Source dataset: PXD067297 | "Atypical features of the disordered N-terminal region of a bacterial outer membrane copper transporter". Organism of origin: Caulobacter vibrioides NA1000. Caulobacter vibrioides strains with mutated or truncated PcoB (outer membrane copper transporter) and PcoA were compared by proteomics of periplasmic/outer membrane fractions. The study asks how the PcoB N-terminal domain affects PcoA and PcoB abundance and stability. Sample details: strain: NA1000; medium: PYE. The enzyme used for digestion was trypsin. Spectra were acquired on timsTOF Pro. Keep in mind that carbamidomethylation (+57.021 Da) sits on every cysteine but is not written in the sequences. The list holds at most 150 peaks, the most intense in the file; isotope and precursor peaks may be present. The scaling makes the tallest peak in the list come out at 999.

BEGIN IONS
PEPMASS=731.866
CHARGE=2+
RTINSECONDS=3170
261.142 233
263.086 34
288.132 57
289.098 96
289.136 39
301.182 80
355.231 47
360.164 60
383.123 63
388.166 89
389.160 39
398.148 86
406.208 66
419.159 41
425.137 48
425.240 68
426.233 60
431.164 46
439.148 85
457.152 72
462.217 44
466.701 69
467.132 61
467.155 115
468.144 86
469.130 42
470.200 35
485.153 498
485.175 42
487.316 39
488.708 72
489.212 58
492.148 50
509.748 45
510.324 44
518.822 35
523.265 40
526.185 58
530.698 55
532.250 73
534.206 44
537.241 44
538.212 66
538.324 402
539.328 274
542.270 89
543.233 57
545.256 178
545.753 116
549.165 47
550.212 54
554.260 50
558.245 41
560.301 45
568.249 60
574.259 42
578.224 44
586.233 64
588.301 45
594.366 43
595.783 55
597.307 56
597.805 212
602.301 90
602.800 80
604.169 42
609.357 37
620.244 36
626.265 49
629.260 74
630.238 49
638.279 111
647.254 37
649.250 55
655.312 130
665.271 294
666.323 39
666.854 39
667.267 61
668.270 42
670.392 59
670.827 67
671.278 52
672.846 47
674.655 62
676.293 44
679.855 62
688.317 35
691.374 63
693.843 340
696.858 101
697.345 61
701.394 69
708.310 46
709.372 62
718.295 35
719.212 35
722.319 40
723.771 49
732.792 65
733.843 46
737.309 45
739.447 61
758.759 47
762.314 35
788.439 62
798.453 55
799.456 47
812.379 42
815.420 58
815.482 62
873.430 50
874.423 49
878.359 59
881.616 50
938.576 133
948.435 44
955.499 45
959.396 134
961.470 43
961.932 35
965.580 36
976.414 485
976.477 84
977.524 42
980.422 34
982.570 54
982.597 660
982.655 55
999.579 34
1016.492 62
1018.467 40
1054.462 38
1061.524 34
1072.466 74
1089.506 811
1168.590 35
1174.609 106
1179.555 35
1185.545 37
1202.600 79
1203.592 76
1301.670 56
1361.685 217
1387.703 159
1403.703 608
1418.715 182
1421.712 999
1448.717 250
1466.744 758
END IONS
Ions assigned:
261.142 y2
487.316 y4
701.394 y6
798.453 y7
289.098 b3
388.166 b4
665.271 b6
762.314 b7
976.414 b9
1089.506 b10
1202.600 b11
485.175 b5-NH3
647.254 b6-H2O
959.396 b9-NH3
1072.466 b10-NH3
1185.545 b11-NH3
799.456 y7 M+1
Sequences that fit:
1. ACGVNYPDVLIIE (0.99)
Calculated monoisotopic mass: 1461.7174 Da
Intensity explained: 18%
Precursor neutral mass: 1461.717 Da